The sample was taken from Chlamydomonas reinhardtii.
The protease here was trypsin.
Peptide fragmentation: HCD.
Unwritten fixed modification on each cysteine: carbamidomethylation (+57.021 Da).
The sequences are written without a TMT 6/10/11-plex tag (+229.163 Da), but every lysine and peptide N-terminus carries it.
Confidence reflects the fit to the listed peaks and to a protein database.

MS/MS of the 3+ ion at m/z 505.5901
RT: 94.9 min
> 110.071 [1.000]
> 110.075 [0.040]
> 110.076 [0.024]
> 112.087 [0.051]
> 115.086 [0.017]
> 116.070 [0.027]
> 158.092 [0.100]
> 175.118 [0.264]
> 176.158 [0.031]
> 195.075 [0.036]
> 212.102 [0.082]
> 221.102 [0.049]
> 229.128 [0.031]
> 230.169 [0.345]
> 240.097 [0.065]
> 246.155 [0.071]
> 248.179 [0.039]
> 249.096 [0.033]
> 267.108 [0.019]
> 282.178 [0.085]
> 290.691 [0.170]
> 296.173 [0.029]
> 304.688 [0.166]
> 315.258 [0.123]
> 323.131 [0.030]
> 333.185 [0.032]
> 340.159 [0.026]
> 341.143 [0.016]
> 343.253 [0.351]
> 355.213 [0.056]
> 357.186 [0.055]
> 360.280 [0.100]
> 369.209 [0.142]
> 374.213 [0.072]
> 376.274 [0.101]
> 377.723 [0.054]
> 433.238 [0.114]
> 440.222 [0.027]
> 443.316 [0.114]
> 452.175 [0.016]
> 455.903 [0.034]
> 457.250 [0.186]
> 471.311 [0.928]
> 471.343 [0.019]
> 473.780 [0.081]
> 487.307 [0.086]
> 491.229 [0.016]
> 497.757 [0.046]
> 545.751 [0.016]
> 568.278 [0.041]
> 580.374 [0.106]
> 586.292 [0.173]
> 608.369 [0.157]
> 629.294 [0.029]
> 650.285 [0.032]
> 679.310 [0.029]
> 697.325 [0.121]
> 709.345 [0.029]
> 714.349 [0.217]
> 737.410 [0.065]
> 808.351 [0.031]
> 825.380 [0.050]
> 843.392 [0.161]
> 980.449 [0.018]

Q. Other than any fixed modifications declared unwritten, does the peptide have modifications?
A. Yes. To be listed: oxidation on M7.

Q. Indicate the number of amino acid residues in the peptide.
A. Number of residues: 10.

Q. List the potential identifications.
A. LQHEQEM[+15.9949]QAR (99%)

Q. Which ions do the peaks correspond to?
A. 175.118 [y1] | 246.155 [y2] | 374.213 [y3] | 650.285 [y5] | 343.253 [b1] | 471.311 [b2] | 608.369 [b3] | 304.688 [b3^2] | 737.410 [b4] | 369.209 [b4^2] | 433.238 [b5^2] | 497.757 [b6^2] | 158.092 [y1-NH3] | 229.128 [y2-NH3] | 357.186 [y3-NH3] | 457.250 [y4-CH4SO] | 586.292 [y5-CH4SO] | 714.349 [y6-CH4SO] | 843.392 [y7-CH4SO] | 980.449 [y8-CH4SO] | 296.173 [b3-NH3^2] | 315.258 [a1] | 443.316 [a2] | 580.374 [a3] | 249.096 [internal HE-H2O] | 267.108 [internal HE] | 110.071 [H immonium] | 112.087 [R-NH3 immonium] | 230.169 [cleaved tag]

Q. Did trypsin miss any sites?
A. It has none.

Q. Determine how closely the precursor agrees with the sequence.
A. A theoretical m/z of 505.5909 puts the error at -1.7 ppm.

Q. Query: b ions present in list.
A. b1, b2, b3, b4, b5 and b6.